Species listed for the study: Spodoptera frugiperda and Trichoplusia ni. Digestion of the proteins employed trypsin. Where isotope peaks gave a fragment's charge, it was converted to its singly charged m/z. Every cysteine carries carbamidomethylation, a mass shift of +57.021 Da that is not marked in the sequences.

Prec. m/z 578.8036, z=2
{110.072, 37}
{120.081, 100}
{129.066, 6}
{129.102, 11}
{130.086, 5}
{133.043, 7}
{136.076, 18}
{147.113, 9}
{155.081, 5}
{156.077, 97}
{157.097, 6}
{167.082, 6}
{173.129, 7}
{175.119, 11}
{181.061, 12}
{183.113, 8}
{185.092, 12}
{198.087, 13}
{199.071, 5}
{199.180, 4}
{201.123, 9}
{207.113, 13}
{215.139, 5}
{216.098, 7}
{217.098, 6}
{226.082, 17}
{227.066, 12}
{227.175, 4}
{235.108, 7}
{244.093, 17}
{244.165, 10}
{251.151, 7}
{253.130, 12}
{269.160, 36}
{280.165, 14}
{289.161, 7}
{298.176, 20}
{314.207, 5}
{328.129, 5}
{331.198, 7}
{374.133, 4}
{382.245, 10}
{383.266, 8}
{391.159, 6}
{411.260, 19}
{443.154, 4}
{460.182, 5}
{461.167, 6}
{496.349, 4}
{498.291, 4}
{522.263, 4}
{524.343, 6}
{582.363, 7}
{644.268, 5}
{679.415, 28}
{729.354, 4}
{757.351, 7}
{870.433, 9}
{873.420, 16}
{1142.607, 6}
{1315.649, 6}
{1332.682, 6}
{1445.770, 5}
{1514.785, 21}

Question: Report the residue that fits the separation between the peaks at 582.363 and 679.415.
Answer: The match is proline (P): gap 97.052, residue mass 97.053.

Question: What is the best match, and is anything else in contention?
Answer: QDFSPSIILH
Reliability: 99%
Lower-ranked matches: none

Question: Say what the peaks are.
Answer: 156.077 is y(1), 269.160 is y(2), 382.245 is y(3), 582.363 is y(5), 679.415 is y(6), 244.093 is b(2), 391.159 is b(3), 251.151 is y(2)-H2O, 226.082 is b(2)-H2O, 227.066 is b(2)-NH3, 374.133 is b(3)-NH3, 460.182 is b(4)-H2O, 461.167 is b(4)-NH3, 644.268 is b(6)-H2O, 757.351 is b(7)-H2O, 870.433 is b(8)-H2O, 216.098 is a(2), 157.097 is int. SP-CO, 167.082 is int. SP-H2O, 173.129 is int. SI-CO, 183.113 is int. SI-H2O, 185.092 is int. SP, 199.180 is int. II-CO, 201.123 is int. SI, 207.113 is int. FS-CO, 217.098 is int. FS-H2O, 227.175 is int. II, 235.108 is int. FS, 280.165 is int. PSI-H2O, 298.176 is int. PSI, 314.207 is int. SII, 411.260 is int. PSII, 524.343 is int. PSIIL, 110.072 is immonium H, 120.081 is immonium F

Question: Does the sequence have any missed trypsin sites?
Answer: No site was missed.

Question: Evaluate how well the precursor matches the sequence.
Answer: Theoretical m/z = 578.8035, thus error = +0.2 ppm.